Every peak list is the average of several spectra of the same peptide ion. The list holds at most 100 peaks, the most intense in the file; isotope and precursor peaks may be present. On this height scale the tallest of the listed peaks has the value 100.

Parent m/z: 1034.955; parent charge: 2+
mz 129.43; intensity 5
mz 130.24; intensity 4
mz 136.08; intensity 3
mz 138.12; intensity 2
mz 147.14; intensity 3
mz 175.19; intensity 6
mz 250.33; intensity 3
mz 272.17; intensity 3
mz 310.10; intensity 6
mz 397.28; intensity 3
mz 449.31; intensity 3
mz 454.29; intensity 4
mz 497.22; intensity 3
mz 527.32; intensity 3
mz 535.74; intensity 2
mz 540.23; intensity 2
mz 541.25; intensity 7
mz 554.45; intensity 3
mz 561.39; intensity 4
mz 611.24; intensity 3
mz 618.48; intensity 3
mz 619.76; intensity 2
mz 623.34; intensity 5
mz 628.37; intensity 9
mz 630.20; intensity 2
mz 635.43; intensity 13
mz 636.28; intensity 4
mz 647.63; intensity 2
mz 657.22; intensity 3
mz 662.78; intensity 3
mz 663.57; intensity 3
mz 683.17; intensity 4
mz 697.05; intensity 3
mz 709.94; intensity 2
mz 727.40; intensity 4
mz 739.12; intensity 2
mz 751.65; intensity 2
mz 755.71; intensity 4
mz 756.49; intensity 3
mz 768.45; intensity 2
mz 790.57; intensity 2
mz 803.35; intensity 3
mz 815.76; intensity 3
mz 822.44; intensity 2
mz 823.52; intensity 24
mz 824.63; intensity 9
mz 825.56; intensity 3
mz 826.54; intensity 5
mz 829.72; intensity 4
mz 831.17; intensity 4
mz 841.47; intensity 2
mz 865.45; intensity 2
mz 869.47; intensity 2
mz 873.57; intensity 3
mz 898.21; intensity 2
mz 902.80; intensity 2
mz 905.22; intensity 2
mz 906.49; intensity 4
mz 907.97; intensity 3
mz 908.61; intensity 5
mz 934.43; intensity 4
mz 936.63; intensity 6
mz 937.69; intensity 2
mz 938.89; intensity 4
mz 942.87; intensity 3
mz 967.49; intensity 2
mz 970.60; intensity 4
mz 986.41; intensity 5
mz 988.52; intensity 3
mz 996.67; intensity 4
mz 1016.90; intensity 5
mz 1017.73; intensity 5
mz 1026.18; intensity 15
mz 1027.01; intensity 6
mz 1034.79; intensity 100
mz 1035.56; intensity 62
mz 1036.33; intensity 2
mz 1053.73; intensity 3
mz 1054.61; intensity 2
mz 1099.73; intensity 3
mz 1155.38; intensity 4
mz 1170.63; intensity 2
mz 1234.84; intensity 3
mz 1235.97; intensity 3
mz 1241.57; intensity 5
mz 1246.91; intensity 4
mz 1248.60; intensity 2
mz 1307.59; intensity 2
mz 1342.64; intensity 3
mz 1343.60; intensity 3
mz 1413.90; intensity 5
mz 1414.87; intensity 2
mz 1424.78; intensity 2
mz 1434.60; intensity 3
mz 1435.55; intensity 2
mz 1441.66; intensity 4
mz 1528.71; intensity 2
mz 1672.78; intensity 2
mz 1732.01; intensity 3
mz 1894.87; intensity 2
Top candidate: RYEADQGNFC[Carbamidomethyl]TVSSGSYK 99%
Modifications: carbamidomethylation on C10
Elemental formula: C87H129N25O32S
Bonds covered: 12 of 17
Order taken from the database: R1-E3, A4-D5, Q6-N8
Peak assignments:
147.14: y1
310.10: y2
397.28: y3
454.29: y4
541.25: y5
628.37: y6
727.40: y7
988.52: y9
1434.60: y13
449.31: b3
635.43: b5
934.43: b8
1241.57: b10
1342.64: b11
1441.66: b12
1528.71: b13
1672.78: b15
803.35: b7-NH3
906.49: a8
1026.18: p-H2O²⁺
136.08: Imm-Y
636.28: b5 M+1
1343.60: b11 M+1
1435.55: y13 M+1

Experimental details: The sample derives from Zea mays. The experiment used HCD for fragmentation. Fragment tolerance: 0.5 m/z.